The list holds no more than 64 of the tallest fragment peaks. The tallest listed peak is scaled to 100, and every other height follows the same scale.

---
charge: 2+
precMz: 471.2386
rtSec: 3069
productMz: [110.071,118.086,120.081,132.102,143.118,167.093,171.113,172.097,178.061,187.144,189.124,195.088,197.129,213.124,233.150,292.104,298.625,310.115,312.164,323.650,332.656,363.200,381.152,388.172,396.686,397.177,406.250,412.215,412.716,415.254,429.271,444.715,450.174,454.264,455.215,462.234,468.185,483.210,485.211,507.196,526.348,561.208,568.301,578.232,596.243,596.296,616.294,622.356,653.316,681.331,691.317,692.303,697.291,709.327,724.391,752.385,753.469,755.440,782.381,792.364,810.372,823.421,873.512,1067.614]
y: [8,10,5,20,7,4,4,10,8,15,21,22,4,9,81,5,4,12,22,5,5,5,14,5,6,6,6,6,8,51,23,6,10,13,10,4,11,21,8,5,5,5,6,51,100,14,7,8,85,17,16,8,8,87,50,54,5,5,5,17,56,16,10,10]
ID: GHDASQITL 99%
Modifications: none
Chemical formula: C39H64N12O15
Calculated mass: 940.4614 Da
Precursor mass error: +1.3 ppm
Intensity explained: 49%
Cleavages seen: 7 of 8
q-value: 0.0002
Precursor neutral mass: 940.463 Da
Order taken from the database: G1-H2
Peak labels: 110.071 = imm. H; 132.102 = y1; 167.093 = a2; 195.088 = b2; 233.150 = y2; 292.104 = b3-18; 298.625 = b6^2; 310.115 = b3; 381.152 = b4; 396.686 = b8-18^2; 397.177 = b8-17^2; 450.174 = b5-18; 462.234 = precursor-18^2; 468.185 = b5; 578.232 = b6-18; 596.243 = b6; 681.331 = a7; 691.317 = b7-18; 692.303 = b7-17; 709.327 = b7; 782.381 = a8; 792.364 = b8-18; 810.372 = b8

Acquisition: The sample originates from Homo sapiens. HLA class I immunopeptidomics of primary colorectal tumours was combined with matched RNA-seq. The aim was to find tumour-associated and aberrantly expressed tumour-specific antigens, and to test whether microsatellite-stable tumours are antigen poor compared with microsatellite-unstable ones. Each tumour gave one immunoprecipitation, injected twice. Conditions of this sample: material: primary tumor tissue (colon); clinical group: colorectal adenocarcinoma; extract: HLA class I peptides (W6/32 immunoprecipitation). Enzyme: none (no digestion step). Spectra were acquired on Orbitrap Ascend.